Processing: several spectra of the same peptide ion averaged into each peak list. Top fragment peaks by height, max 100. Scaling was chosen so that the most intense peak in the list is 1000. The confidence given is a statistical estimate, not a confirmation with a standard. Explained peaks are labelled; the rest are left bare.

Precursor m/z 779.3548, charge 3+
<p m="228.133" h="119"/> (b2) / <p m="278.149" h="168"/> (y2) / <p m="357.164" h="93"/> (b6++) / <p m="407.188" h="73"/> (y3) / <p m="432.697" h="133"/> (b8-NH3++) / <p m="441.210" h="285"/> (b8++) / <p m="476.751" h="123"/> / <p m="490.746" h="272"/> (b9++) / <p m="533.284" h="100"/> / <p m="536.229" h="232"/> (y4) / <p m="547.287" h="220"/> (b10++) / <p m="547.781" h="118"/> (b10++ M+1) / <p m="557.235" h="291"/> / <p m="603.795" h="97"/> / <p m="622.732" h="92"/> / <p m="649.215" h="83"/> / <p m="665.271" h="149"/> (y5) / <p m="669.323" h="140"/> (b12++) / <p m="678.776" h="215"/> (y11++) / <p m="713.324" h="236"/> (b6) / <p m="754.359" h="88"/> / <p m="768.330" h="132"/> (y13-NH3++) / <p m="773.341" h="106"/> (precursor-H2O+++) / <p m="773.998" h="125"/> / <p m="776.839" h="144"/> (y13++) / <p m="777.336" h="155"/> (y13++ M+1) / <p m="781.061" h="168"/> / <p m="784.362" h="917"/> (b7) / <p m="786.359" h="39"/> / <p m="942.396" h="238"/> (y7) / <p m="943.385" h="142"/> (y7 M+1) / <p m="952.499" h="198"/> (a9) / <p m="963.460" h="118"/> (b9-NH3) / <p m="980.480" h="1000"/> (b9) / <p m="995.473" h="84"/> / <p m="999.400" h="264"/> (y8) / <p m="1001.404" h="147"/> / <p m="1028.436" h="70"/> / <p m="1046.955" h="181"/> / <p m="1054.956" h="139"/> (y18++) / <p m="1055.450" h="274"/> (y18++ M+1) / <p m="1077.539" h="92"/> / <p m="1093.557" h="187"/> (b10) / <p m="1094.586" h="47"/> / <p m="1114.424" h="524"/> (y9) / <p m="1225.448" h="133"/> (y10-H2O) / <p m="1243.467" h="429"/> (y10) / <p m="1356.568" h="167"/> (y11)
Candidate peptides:
  NIFSHNAPVLEN(+0.98)GYNEEEMK	99%
Mods: deamidation on N12
Formula: C101H150N26O36S
Calculated mass: 2335.0427 Da
Intensity explained: 81%
Bonds covered: 13 of 19
Order not fixed by the main ion series: N1-I2, F3-N6, Y14-N15, M19-K20

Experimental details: Origin (species): Zea mays. These are CID spectra.